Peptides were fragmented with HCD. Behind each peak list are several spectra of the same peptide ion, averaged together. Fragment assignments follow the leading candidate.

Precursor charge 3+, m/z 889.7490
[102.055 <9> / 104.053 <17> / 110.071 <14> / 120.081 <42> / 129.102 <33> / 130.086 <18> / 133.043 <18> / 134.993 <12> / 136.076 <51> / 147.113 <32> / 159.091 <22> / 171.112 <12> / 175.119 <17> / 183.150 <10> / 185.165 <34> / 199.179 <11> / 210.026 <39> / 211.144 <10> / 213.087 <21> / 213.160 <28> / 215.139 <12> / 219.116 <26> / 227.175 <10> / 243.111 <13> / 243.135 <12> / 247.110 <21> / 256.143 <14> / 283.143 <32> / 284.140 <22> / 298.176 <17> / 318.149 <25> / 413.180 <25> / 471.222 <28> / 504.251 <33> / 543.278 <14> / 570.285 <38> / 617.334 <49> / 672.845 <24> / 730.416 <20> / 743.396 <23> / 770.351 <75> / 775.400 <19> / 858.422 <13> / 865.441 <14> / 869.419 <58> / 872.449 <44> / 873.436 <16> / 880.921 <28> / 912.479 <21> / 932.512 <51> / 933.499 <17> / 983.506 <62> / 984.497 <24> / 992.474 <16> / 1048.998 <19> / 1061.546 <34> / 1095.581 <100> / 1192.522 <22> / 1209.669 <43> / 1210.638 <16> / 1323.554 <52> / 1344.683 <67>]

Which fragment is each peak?
175.119 = y1 +R; 504.251 = y5; 617.334 = y6 +L; 730.416 = y7 +L; 932.512 = y9 +TT; 1061.546 = y10 +E; 1344.683 = y12 +PW; 672.845 = y12++; 543.278 = b5; 743.396 = b7 +SL; 872.449 = b8 +E; 1192.522 = b10 +C[+57.0215]C[+57.0215]; 1323.554 = b11 +M; 413.180 = internal-PWE; 102.055 = E immonium; 104.053 = M immonium; 133.043 = C(cam) immonium; 159.091 = W immonium

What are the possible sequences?
RGEVTSLEC[+57.0215]C[+57.0215]MPWETTLLNTGGR [99%]

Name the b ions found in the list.
b5, b7, b8, b10 and b11.